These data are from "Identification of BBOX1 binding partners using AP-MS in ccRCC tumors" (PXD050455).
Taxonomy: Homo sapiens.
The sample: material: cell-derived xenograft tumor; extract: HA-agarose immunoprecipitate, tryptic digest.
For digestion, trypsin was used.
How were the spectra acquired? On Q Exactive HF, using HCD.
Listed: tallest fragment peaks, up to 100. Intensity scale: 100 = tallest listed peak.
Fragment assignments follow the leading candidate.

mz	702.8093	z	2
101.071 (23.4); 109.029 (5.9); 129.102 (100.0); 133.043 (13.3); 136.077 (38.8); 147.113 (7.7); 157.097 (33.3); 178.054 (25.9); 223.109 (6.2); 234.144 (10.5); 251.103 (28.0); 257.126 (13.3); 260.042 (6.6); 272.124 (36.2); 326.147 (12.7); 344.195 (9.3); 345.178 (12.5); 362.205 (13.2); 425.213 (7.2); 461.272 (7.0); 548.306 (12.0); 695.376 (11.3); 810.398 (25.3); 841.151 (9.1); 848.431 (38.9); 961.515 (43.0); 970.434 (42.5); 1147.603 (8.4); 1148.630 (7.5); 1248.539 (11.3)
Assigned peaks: [(147.113, "y1"), (234.144, "y2"), (362.205, "y3"), (461.272, "y4"), (548.306, "y5"), (695.376, "y6"), (810.398, "y7"), (970.434, "y8"), (1248.539, "y10"), (157.097, "b2"), (272.124, "b3"), (344.195, "y3-H2O"), (345.178, "y3-NH3"), (129.102, "a2"), (101.071, "imm Q"), (133.043, "imm C(cam)"), (136.077, "imm Y")]
Ranking:
1. GVDYC[+57.0215]DFSVQSK (99%)
Calculated monoisotopic mass: 1403.6027 Da; Error: +0.9 ppm; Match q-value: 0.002; Source protein: Gamma-butyrobetaine dioxygenase (BBOX1, O75936); Residues: 263-274; Neutral mass: 1403.604 Da; Peptide ends: one end was not made by the enzyme; Order taken from the database: G1-V2